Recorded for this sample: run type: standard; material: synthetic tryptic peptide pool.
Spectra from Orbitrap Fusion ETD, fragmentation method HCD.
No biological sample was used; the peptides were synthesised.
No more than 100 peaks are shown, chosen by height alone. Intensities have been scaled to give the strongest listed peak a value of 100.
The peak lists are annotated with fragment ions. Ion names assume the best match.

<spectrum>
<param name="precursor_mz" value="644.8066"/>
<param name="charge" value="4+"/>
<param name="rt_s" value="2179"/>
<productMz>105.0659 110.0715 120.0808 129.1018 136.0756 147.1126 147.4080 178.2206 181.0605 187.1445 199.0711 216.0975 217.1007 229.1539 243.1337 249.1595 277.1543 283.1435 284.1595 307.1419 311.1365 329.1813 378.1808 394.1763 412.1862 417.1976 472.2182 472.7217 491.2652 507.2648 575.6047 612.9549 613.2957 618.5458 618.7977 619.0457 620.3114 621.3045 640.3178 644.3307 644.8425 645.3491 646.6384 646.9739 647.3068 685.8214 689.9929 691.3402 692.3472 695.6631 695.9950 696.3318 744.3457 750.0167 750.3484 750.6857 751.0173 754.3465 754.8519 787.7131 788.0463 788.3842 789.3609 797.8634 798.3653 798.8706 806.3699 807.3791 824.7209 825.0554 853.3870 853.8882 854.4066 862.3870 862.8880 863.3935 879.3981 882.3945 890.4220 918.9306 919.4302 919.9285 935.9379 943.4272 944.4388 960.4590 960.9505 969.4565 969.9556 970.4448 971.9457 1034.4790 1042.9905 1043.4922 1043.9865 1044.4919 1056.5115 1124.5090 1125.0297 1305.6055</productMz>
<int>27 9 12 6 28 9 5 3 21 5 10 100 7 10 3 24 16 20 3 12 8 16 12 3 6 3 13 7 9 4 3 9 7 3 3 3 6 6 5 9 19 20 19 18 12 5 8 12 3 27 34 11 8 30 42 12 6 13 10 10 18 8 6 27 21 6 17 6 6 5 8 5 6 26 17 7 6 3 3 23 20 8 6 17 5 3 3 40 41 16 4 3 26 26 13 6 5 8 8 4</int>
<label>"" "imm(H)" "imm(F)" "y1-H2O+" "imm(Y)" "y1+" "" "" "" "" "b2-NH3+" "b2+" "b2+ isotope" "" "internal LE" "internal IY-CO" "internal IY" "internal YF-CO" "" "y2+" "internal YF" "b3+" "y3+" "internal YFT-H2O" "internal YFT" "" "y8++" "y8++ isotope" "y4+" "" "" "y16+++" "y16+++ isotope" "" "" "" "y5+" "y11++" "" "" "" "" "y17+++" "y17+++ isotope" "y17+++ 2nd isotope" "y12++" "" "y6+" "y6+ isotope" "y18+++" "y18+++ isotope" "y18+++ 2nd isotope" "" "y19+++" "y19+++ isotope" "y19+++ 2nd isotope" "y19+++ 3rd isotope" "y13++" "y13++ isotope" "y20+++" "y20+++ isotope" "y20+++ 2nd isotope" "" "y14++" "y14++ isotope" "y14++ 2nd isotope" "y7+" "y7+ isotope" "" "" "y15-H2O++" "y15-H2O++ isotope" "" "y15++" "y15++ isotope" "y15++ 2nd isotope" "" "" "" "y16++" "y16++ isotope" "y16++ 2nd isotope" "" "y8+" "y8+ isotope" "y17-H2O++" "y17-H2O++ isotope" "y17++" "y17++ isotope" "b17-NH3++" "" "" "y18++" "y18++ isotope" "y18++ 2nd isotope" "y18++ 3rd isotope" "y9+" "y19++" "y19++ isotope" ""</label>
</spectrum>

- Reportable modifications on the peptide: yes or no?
  Yep: carbamidomethylation on C21.

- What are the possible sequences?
  SQIYFTLESHENALHDAEIAC(+57.02)K
Estimated probability: 99%

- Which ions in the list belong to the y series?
  y1, y2, y3, y4, y5, y6, y7, y8, y9, y11, y12, y13, y14, y15, y16, y17, y18, y19 and y20.

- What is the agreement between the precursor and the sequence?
  Theoretical m/z 644.8076; mass error -1.6 ppm.

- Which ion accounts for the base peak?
  That peak, m/z 216.0975, is b2+: the first 2 residues (SQ), charge 1+.

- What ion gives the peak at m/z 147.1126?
  The peak at m/z 147.1126 comes from y1+, that is, the last residue (K), charge 1+.